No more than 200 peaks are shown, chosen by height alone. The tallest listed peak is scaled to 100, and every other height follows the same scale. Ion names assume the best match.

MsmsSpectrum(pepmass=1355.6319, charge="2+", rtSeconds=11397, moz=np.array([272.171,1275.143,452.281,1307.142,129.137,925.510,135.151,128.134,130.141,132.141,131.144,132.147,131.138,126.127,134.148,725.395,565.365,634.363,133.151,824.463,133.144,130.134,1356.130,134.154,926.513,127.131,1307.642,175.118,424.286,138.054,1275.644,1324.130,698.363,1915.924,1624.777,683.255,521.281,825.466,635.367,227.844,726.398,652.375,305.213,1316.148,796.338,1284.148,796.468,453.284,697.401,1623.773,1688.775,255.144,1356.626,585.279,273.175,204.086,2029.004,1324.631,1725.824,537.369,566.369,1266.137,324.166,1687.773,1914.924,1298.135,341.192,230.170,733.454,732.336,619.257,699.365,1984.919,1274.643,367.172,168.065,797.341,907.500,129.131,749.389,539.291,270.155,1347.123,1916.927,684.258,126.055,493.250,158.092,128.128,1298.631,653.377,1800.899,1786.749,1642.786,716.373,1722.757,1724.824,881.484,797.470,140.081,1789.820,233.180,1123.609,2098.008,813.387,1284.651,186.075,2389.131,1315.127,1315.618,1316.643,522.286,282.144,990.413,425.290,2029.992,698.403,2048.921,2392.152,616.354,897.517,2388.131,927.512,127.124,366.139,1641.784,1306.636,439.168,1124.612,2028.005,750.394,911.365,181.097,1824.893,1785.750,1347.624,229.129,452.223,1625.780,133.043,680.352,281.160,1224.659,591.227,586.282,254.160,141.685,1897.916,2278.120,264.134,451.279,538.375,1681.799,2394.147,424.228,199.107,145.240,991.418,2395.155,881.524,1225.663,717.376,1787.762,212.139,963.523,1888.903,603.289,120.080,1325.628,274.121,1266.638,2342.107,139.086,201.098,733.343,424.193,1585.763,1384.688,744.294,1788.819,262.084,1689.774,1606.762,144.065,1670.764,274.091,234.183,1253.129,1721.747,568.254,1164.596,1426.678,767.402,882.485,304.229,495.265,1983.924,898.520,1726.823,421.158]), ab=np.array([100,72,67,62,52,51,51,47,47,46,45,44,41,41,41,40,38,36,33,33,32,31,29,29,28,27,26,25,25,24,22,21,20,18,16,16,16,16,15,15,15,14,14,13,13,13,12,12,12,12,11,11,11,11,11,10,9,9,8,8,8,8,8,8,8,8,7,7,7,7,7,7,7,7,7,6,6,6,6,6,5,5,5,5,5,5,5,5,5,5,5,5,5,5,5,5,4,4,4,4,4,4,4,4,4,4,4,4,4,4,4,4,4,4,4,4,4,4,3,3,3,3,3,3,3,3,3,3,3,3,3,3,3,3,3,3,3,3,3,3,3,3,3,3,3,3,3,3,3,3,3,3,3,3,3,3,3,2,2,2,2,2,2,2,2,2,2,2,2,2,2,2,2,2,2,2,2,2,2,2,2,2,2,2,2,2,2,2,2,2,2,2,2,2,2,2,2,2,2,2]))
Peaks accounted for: 175.118 y1; 272.171 y2; 439.168 y3; 683.255 y5; 796.338 y6; 911.365 y7; 1785.750 y15; 452.281 b1; 565.365 b2; 725.395 b3; 824.463 b4; 925.510 b5; 1123.609 b7; 1224.659 b8; 1384.688 b9; 1585.763 b11; 1914.924 b14; 2028.005 b15; 158.092 y1-NH3; 254.160 y2-H2O; 255.144 y2-NH3; 341.192 y3-H3PO4; 421.158 y3-H2O; 585.279 y5-H3PO4; 619.257 y5-CH4SO; 698.363 y6-H3PO4; 732.336 y6-CH4SO; 813.387 y7-H3PO4; 1687.773 y15-H3PO4; 1721.747 y15-CH4SO; 1788.819 y16-H3PO4; 907.500 b5-H2O; 424.286 a1; 537.369 a2; 697.401 a3; 796.468 a4; 897.517 a5; 1306.636 precursor-H3PO4++; 1347.123 precursor-NH3++; 181.097 internal TP-H2O; 199.107 internal TP; 262.084 internal TC[+57.0215]; 274.121 internal IC[+57.0215]; 120.080 Imm-F; 133.043 Imm-C(cam); 305.213 tag ion; 126.127 reporter; 127.124 reporter; 127.131 reporter; 128.128 reporter; 128.134 reporter; 129.131 reporter; 129.137 reporter; 130.134 reporter; 130.141 reporter; 131.138 reporter; 131.144 reporter; 132.141 reporter; 132.147 reporter; 133.144 reporter; 133.151 reporter; 134.148 reporter; 134.154 reporter; 135.151 reporter; 273.175 y2 M+1; 425.290 a1 M+1; 453.284 b1 M+1; 538.375 a2 M+1; 566.369 b2 M+1; 586.282 y5-H3PO4 M+1; 684.258 y5 M+1; 698.403 a3 M+1; 699.365 y6-H3PO4 M+1; 726.398 b3 M+1; 733.343 y6-CH4SO M+1; 797.341 y6 M+1; 797.470 a4 M+1; 825.466 b4 M+1; 898.520 a5 M+1; 926.513 b5 M+1; 927.512 b5 M+2; 1124.612 b7 M+1; 1225.663 b8 M+1; 1347.624 precursor-NH3++ M+1; 1688.775 y15-H3PO4 M+1; 1689.774 y15-H3PO4 M+2; 1786.749 y15 M+1; 1787.762 y15 M+2; 1789.820 y16-H3PO4 M+1
Best hit: [+304.2071]-FIC[+57.0215]VTPTTC[+57.0215]SNTIDLPM[+15.9949]S[+79.9663]PR (confident, 99%)
PTMs: a TMTpro tag on the N-terminus, carbamidomethylation on C3, carbamidomethylation on C9, oxidation on M17 and phosphorylation on S18
Chemical formula: C106[13C]7H186N27[15N]2O39PS3
Calculated mass: 2709.2538 Da
Explained intensity: 64%
Bonds covered: 15 of 19
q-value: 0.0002
Source protein: Signal transducer and activator of transcription 3 (STAT3, P40763)
Order not fixed by the main ion series: P6-T7, S10-N11, T12-I13, P16-M17

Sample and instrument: The biological material was derived from Homo sapiens. The study identifies TBK1 phosphorylation targets linked to ALS/FTD by comparing isogenic induced pluripotent stem cell lines with different TBK1 genotypes, both as proliferating stem cells and as induced excitatory neurons. Samples were multiplexed with TMTpro 18-plex labels and analysed by phosphoproteomics normalised to protein abundance. The sample: method: TMTpro 18-plex, Orbitrap HCD MS2. Enzyme used for proteolysis: trypsin. Fragmentation mode: HCD.